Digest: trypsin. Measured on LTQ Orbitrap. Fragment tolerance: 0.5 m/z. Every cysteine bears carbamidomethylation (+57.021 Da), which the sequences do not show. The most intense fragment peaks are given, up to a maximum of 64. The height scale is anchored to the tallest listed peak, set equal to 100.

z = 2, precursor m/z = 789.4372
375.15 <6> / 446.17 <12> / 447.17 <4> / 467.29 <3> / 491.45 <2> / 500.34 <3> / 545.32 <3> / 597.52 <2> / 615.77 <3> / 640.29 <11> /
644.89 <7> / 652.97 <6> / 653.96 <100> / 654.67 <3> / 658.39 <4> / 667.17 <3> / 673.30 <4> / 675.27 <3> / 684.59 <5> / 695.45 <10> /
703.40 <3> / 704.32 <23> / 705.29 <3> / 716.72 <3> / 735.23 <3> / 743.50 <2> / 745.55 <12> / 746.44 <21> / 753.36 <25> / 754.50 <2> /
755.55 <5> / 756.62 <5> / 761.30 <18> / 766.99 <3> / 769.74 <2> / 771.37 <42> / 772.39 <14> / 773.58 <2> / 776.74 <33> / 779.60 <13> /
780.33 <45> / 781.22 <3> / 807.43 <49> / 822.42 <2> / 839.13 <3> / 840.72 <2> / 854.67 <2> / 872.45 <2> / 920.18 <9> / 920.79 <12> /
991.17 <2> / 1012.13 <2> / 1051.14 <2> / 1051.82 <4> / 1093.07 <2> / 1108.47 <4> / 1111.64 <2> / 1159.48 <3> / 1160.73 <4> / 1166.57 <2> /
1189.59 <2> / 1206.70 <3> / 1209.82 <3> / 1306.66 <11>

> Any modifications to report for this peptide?
Yes, this peptide carries a heavy SILAC label on K17.

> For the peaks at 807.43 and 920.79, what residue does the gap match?
With a residue mass of 113.08, leucine or isoleucine (L/I) matches the gap of 113.36.

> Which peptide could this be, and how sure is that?
  GLTPTGMLPSGVLSGGK(+6), probability 0.99

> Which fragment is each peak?
y5	467.29
b7-H2O	640.29
y14++	653.96
b7	658.39
y15-H2O++	695.45
y15++	704.32
b8-H2O	753.36
b8-H2O 13C	754.50
y16++	761.30
b8	771.37
b8 13C	772.39
p-H2O++	780.33
y9	807.43
y10	920.79
y12	1108.47
b12	1111.64
b13-H2O	1206.70
y13	1209.82
y14	1306.66

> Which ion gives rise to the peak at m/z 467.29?
What appears at m/z 467.29 is y5, namely the last 5 residues (LSGGK), charge 1+.